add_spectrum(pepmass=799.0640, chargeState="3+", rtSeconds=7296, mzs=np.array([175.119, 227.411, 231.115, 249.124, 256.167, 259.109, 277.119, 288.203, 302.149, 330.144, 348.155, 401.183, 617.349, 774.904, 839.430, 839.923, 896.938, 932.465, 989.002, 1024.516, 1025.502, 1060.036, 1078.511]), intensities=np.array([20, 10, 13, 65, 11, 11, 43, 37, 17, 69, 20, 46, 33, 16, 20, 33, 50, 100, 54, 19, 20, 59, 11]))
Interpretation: EFAALADEEADRIEAIYAELR
Conf.: high, 99%
Modified residues: none
Molecular formula: C105H163N27O37
Calculated monoisotopic mass: 2394.1703 Da
Matched intensity: 87%
Bond coverage: 10 of 20
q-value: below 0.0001
Source protein: Filamentation induced by cAMP protein Fic (Pden_1534, A1B290)
Protein's organism: Paracoccus denitrificans
Observed mass: 2394.170 Da
Residues the ladder does not order: E1-F2, E9-D11, R12-E19
Ion assignments: 175.119 y1, 249.124 a2, 256.167 AAL internal, 259.109 b2-H2O, 277.119 b2, 288.203 y2, 330.144 b3-H2O, 348.155 b3, 401.183 b4-H2O, 617.349 y10++, 774.904 y13++, 839.430 y14++, 896.938 y15++, 932.465 y16++, 989.002 y17++, 1024.516 y18++, 1060.036 y19++

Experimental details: organism=Paracoccus denitrificans PD1222. The sample: strain: PD1222; material: cells; time: mid-exponential phase; extract: SDS lysate, tryptic peptides (SP3). The protein sample was treated with trypsin for digestion. Instrument = Q Exactive.